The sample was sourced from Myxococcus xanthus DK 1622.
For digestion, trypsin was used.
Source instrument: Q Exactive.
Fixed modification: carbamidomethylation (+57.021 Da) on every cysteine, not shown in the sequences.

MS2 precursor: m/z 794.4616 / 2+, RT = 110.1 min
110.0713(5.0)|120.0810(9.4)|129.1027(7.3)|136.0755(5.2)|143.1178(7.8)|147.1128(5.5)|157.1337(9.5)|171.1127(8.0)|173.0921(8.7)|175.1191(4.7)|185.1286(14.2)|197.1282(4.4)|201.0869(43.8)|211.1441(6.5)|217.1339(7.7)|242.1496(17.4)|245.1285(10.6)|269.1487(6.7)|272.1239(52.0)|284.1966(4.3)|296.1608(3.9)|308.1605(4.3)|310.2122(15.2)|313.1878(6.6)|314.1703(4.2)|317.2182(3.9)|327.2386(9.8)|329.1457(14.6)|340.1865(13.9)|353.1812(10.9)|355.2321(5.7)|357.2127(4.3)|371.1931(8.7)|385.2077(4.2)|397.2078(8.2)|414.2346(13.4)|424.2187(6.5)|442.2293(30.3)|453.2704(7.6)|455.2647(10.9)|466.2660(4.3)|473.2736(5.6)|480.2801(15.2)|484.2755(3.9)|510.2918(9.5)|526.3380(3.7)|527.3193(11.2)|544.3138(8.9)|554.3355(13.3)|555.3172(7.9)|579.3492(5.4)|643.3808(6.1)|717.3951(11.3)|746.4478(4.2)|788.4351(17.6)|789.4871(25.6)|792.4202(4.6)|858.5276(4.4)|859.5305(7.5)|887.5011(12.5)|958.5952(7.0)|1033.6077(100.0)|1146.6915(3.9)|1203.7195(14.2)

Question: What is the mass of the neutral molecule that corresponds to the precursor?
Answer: Using (m/z − 1.00728) × 2, the mass is 1586.909 Da.

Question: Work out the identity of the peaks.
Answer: y1+ +K 147.1128, y3+ +AV 317.2182, y4+ +Y 480.2801, y5+ +V 579.3492, y7+ +PL 789.4871, y9+ +PF 1033.6077, y10+ +I 1146.6915, y11+ +G 1203.7195, b2+ +AE 201.0869, b3+ +A 272.1239, b4+ +L 385.2077, b5+ +G 442.2293, b6+ +I 555.3172, y1-H2O+ 129.1027, b5-H2O+ 424.2187, a2+ 173.0921, a4+ 357.2127, a5+ 414.2346, a6+ 527.3193, LG-CO internal 143.1178, AL-CO internal 157.1337, LG internal 171.1127, AL internal 185.1286, IP internal 211.1441, PF-CO internal 217.1339, ALG internal 242.1496, PF internal 245.1285, LGI internal 284.1966, EAL-H2O internal 296.1608, PLV internal 310.2122, EAL internal 314.1703, ALGI internal 355.2321, EALG internal 371.1931, IPFP internal 455.2647, PLVY internal 473.2736, PLVYA internal 544.3138, PFPLV internal 554.3355, PLVYAV internal 643.3808, PFPLVY internal 717.3951, Imm-F 120.0810, Imm-Y 136.0755

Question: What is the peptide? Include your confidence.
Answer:
1. AEALGIPFPLVYAVK, 0.99

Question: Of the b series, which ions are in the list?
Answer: b2, b3, b4, b5 and b6.